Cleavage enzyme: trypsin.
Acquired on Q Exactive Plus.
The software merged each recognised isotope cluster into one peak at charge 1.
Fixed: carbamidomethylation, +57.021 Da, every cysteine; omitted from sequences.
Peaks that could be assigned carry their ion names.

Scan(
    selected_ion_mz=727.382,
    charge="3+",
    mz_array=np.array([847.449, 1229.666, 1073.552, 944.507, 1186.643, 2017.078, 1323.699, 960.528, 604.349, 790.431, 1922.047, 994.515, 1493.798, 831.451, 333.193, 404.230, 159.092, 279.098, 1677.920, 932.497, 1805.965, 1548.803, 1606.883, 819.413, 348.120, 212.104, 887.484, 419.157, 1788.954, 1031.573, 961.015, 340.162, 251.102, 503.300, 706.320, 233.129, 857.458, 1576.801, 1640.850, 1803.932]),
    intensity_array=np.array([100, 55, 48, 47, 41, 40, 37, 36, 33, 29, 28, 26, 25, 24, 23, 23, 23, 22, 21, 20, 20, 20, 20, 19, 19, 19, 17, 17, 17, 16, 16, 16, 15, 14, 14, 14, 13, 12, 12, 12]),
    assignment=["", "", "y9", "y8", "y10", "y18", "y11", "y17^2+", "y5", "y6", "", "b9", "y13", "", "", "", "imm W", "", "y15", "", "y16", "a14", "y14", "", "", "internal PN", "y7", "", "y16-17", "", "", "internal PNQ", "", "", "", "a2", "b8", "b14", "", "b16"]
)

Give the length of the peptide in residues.
A total of 19 residues.

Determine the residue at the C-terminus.
Lysine, i.e. K.

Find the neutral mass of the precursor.
2179.124 Da, from (m/z − 1.00728) × 3.

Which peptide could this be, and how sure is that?
1) YPNQALGLHLEGPWLNMVK - very high, 99%

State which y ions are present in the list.
y5, y6, y7, y8, y9, y10, y11, y13, y14, y15, y16, y17 and y18.